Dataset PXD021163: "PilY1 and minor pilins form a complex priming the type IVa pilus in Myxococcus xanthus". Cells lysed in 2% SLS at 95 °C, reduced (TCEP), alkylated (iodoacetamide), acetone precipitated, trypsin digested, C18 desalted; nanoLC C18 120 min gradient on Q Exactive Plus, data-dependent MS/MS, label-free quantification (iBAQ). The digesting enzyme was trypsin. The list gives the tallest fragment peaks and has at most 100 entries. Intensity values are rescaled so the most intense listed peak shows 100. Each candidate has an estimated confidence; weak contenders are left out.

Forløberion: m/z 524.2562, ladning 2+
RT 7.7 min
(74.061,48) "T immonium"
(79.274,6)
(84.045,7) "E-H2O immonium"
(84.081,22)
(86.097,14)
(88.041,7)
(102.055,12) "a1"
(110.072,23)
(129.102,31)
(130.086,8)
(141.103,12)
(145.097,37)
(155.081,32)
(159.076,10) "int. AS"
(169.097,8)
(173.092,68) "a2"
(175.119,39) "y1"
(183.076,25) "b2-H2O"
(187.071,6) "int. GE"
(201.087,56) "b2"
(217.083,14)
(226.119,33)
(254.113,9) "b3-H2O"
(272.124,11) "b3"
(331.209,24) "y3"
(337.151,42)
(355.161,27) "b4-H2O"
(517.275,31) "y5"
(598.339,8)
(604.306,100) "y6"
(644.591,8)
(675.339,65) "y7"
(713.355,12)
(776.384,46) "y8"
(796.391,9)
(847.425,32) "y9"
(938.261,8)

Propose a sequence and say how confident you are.
EAATASGEGVR
Probability correct: 99%

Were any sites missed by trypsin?
None were missed.

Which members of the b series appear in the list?
b2 and b3.

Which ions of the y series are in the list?
y1, y3, y5, y6, y7, y8 and y9.